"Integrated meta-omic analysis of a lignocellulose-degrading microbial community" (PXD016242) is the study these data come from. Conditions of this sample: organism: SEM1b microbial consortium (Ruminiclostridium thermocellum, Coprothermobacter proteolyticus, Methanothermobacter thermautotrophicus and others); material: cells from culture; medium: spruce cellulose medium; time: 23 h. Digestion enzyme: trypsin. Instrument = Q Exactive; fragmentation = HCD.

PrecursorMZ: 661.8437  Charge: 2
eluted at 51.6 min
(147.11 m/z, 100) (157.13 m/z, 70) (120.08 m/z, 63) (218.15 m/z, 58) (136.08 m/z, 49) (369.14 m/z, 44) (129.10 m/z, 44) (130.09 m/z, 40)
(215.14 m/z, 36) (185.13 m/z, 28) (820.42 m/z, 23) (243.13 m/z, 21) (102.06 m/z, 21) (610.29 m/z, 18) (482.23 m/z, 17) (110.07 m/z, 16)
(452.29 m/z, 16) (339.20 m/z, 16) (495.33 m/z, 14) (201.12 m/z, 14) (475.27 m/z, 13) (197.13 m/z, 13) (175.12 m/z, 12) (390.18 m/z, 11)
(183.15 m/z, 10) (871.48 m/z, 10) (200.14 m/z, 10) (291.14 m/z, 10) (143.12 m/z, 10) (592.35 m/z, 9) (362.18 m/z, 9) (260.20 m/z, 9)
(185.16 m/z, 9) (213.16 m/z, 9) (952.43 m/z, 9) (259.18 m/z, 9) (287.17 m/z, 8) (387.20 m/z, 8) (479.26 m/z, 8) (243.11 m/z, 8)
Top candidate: ALGGGFPIGALC[Trioxidation]AK (probable, 90%)
Chemical formula: C58H95N15O18S; Calculated mass: 1321.6700 Da; Intensity explained: 62%; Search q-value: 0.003; From protein: Acetylornithine aminotransferase (argD, A3DGK8); Protein positions: 254-267; Taxon: Acetivibrio thermocellus; Order not fixed by the main ion series: A1-L2, G3-F6, P7-I8, G9-A10
Fragment assignments:
(147.11 m/z, 100)[y1+] (157.13 m/z, 70)[a2+] (120.08 m/z, 63)[imm. F] (218.15 m/z, 58)[y2+] (136.08 m/z, 49)[n/a] (369.14 m/z, 44)[y3+] (129.10 m/z, 44)[y1-H2O+] (130.09 m/z, 40)[y1-NH3+]
(215.14 m/z, 36)[n/a] (185.13 m/z, 28)[b2+] (820.42 m/z, 23)[y8+] (243.13 m/z, 21)[n/a] (102.06 m/z, 21)[n/a] (610.29 m/z, 18)[y6+] (482.23 m/z, 17)[y4+] (110.07 m/z, 16)[n/a]
(452.29 m/z, 16)[int. PIGAL] (339.20 m/z, 16)[int. PIGA] (495.33 m/z, 14)[n/a] (201.12 m/z, 14)[y2-NH3+] (475.27 m/z, 13)[n/a] (197.13 m/z, 13)[n/a] (175.12 m/z, 12)[n/a] (390.18 m/z, 11)[n/a]
(183.15 m/z, 10)[n/a] (871.48 m/z, 10)[n/a] (200.14 m/z, 10)[y2-H2O+] (291.14 m/z, 10)[n/a] (143.12 m/z, 10)[n/a] (592.35 m/z, 9)[n/a] (362.18 m/z, 9)[n/a] (260.20 m/z, 9)[n/a]
(185.16 m/z, 9)[n/a] (213.16 m/z, 9)[n/a] (952.43 m/z, 9)[n/a] (259.18 m/z, 9)[n/a] (287.17 m/z, 8)[n/a] (387.20 m/z, 8)[n/a] (479.26 m/z, 8)[n/a] (243.11 m/z, 8)[n/a]